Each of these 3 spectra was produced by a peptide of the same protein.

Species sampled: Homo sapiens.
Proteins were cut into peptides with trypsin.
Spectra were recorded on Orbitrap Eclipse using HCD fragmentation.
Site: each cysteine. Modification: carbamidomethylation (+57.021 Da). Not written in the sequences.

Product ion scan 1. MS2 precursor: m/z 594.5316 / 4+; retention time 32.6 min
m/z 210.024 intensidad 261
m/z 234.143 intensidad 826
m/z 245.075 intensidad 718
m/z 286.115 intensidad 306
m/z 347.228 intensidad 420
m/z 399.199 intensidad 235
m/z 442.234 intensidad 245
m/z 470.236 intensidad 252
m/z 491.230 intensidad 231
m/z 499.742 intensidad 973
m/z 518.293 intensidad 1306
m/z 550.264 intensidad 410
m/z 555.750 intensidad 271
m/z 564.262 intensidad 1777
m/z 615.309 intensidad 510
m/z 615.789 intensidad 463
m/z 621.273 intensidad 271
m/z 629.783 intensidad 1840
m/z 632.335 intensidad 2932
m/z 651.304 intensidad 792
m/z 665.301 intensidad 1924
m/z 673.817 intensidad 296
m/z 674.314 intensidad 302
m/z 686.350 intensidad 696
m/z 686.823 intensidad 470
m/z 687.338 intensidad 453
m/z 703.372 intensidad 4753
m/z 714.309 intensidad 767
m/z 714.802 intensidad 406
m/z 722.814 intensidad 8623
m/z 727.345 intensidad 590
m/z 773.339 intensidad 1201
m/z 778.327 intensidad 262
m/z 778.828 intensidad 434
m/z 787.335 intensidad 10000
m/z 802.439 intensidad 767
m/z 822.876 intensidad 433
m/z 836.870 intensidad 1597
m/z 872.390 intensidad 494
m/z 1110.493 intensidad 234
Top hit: RQAQQDRDEMADEVANGNLSK
Confidence in the match: confident
What each peak is: y2 (234.143); DE internal (245.075); NGN internal (286.115); y3 (347.228); NGNL internal (399.199); b8-NH3++ (491.230); b8++ (499.742); y5 (518.293); b9-NH3++ (555.750); b9++ (564.262); y6-NH3 (615.309); y12-H2O++ (615.789); b10-NH3++ (621.273); b10++ (629.783); y6 (632.335); b11++ (665.301); y7-NH3 (686.350); y7 (703.372); b12++ (722.814); b6 (727.345); b13-H2O++ (778.327); b13-NH3++ (778.828); b13++ (787.335); y8 (802.439); b14++ (836.870); b15++ (872.390); b9-NH3 (1110.493)

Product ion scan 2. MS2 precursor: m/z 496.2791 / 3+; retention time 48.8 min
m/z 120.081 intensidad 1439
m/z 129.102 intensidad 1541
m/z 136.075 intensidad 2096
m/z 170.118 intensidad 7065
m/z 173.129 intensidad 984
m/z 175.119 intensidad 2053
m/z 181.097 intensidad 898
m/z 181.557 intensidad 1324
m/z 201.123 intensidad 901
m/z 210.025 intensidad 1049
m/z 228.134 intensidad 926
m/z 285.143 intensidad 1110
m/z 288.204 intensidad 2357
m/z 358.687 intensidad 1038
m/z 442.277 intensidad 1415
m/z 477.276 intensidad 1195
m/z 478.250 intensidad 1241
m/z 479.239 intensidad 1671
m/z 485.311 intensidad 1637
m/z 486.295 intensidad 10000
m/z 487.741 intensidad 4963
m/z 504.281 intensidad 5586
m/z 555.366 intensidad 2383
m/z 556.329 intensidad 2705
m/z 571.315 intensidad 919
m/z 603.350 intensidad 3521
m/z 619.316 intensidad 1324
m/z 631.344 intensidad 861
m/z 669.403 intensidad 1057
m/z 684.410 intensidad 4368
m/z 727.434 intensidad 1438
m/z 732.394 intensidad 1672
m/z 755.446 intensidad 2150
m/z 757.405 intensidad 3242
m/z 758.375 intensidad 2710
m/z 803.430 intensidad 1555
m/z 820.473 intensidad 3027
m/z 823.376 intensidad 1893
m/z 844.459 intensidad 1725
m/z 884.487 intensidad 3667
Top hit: TRLALEAEVSELR
Confidence in the match: confident
What each peak is: y1 (175.119); y2 (288.204); b4 (442.277); y4 (504.281); b5 (555.366); y5 (603.350); b6 (684.410); y6 (732.394); b7 (755.446); y7 (803.430); b8 (884.487)

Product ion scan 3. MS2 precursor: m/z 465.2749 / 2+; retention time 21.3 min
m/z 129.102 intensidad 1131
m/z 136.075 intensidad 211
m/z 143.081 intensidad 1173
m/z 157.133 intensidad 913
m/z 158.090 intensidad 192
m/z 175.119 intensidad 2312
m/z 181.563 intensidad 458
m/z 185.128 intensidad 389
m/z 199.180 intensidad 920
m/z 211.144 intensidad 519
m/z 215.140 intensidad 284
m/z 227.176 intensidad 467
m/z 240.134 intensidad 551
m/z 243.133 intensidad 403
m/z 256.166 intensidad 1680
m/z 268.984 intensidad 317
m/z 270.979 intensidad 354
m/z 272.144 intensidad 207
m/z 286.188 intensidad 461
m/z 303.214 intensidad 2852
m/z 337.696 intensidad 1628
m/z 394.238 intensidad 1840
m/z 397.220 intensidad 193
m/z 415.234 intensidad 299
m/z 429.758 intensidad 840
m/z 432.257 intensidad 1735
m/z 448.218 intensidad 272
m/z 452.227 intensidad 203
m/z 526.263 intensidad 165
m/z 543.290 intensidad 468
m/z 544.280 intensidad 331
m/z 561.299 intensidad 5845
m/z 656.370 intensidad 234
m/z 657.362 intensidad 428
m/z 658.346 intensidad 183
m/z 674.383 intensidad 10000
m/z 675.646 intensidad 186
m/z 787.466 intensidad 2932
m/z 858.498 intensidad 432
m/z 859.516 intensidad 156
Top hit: AAILEEKR
Confidence in the match: confident
What each peak is: b2 (143.081); AI-CO internal (157.133); y1-NH3 (158.090); y1 (175.119); AI internal (185.128); IL-CO internal (199.180); LE-CO internal (215.140); IL internal (227.176); LE internal (243.133); b3 (256.166); y4-H2O++ (272.144); y2-NH3 (286.188); y2 (303.214); y5++ (337.696); y6++ (394.238); y3-NH3 (415.234); y7++ (429.758); y3 (432.257); y4-H2O (543.290); y4 (561.299); y5-H2O (656.370); y5-NH3 (657.362); y5 (674.383); y6 (787.466); y7 (858.498)

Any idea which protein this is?
Myosin-14 (MYH14, Q7Z406).